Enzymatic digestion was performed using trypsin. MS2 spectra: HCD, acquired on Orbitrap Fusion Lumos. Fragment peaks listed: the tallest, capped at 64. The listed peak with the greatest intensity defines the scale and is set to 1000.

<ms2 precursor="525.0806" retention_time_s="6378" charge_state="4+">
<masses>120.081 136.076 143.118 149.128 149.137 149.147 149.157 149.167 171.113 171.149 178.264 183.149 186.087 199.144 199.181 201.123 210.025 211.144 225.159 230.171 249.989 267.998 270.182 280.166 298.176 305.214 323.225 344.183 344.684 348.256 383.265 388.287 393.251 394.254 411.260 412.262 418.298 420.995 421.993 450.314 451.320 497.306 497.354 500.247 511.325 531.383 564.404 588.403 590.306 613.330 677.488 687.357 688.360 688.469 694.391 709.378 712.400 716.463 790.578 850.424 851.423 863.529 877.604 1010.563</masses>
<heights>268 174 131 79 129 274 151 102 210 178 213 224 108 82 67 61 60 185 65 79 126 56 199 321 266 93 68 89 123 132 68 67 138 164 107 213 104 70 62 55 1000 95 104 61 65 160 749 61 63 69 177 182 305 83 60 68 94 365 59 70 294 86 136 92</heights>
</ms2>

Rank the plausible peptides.
#1 VAVLGASGGIGQPLSLLLK(tmtpro) (0.99)

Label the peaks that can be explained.
a2 143.118
b2 171.113
b3 270.182
PLS-H2O internal 280.166
PLS internal 298.176
intact tag 305.214
b4 383.265
PLSL internal 411.260
y1 451.320
b6 511.325
y2 564.404
y3 677.488
b9-H2O 694.391
b9 712.400
y4 790.578
y5 877.604
b12 1010.563

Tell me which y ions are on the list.
y1, y2, y3, y4 and y5.

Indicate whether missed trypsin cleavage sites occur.
Missed cleavages: none.